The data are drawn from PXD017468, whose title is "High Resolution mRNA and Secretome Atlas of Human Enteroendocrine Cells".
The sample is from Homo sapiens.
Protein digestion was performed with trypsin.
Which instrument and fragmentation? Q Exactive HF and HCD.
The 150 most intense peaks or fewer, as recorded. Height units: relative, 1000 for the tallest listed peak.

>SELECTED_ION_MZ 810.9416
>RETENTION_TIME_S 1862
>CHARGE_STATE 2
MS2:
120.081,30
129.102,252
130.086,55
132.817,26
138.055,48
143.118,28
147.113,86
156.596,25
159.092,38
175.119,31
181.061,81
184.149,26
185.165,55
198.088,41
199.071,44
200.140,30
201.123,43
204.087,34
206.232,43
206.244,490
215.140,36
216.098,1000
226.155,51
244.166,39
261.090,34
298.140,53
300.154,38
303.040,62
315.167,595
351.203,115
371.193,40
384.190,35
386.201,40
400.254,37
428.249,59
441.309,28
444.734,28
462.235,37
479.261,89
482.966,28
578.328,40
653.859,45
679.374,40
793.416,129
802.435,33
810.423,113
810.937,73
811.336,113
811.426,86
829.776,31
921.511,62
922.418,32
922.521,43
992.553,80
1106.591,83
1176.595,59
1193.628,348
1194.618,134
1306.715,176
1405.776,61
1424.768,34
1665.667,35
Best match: SQVISNAKNTVQGFK - 0.99
Modified residues: none; Error: +3.4 ppm; Intensity explained: 67%; Bonds covered: 12 of 14; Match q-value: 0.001; Taxon: Homo sapiens
Interpreted peaks:
immonium F: 120.081
y1-H2O: 129.102
y1-NH3: 130.086
y1: 147.113
b2-H2O: 198.088
b2-NH3: 199.071
AK internal: 200.140
IS internal: 201.123
b2: 216.098
b3-NH3: 298.140
b3: 315.167
y3: 351.203
ISNA internal: 386.201
a4: 400.254
b4: 428.249
y4-NH3: 462.235
y4: 479.261
y5: 578.328
y12++: 653.859
y6: 679.374
y7: 793.416
precursor-NH3++: 802.435
precursor++: 810.937
y8: 921.511
y8 isotope: 922.521
y9: 992.553
y10: 1106.591
y11-NH3: 1176.595
y11: 1193.628
y12: 1306.715
y13: 1405.776